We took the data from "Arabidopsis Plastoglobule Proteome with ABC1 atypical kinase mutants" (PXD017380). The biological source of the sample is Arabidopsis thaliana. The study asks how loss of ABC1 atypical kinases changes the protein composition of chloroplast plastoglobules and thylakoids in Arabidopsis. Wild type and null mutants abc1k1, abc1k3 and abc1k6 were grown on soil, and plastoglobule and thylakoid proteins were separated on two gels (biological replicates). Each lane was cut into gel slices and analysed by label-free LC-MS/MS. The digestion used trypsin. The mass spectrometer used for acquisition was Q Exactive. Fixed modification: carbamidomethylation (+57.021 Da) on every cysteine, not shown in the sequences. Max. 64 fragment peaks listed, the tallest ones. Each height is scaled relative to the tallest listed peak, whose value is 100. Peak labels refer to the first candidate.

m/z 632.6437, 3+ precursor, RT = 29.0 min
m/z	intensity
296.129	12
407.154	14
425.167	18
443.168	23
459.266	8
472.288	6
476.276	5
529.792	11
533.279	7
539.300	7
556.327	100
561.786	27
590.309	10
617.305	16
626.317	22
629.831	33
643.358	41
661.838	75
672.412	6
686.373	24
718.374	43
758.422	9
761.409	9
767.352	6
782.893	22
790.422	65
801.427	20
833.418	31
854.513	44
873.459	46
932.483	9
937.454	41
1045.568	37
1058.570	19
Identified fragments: 459.266: y4+, 556.327: y5+ +P, 643.358: y6+ +S, 790.422: y7+ +F, 937.454: y8+ +M[Oxidation], 533.279: y9++ +K, 561.786: y10++ +G, 626.317: y11++ +E, 661.838: y12++ +A, 718.374: y13++ +I, 782.893: y14++ +E, 833.418: y15++ +T, 539.300: y5-NH3+, 873.459: y8-CH4SO+, 1058.570: y10-CH4SO+, 529.792: y10-CH4SO++, 617.305: y11-H2O++, 629.831: y12-CH4SO++, 686.373: y13-CH4SO++, 443.168: b4-H2O+
Leading candidate: ETTEIAEGKM[Oxidation]FSPGNLR [high]
Mods: oxidation on M10
Monoisotopic mass: 1894.9095 Da
Precursor mass error: -0.1 ppm
Cleavages seen: 12 of 16
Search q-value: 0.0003
Precursor neutral mass: 1894.909 Da
Residues whose order the peaks leave open: E1-T2, G14-R17